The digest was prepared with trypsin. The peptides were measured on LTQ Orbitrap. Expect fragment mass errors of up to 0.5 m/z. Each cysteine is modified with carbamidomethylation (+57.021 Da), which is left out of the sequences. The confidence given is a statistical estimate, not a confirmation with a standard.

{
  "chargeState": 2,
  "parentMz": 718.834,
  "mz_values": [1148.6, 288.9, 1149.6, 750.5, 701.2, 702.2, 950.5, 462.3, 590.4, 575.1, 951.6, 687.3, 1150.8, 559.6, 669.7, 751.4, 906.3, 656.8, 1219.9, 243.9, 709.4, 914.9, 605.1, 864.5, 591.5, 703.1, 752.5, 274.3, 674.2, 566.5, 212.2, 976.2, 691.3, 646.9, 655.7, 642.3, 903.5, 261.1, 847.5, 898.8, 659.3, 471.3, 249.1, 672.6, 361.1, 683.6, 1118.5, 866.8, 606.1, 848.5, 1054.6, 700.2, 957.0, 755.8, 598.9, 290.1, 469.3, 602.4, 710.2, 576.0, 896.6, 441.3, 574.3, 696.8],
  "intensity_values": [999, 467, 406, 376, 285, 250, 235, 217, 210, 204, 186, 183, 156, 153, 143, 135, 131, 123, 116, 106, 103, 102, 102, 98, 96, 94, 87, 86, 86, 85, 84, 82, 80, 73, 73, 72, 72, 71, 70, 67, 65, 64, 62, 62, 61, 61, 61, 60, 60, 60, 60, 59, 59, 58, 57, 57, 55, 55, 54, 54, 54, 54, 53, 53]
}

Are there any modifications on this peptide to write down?
No, none to report.

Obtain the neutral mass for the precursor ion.
1435.653 Da, the result of (m/z minus 1.00728) times 2.

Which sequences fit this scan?
CGAPTSLCQSISR - 0.99

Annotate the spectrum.
a3 at 261.1, b3 at 288.9, y4 at 462.3, b5-18 at 469.3, b6 at 574.3, y10^2 at 575.1, y5 at 590.4, y5 M+1 at 591.5, a7 at 659.3, b7 at 687.3, y6 at 750.5, y6 M+1 at 751.4, b8 at 847.5, y8 at 950.5, y10 at 1148.6, y10 M+1 at 1149.6, y11 at 1219.9

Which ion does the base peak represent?
Assignment for m/z 1148.6: y10, i.e. the last 10 residues (PTSLCQSISR), charge 1+.

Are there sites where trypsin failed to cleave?
None were missed.

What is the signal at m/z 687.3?
The ion b7 accounts for m/z 687.3: the first 7 residues (CGAPTSL), charge 1+.

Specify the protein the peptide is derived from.
Probable helicase senataxin (Setx, A2AKX3), residues 1700 to 1712.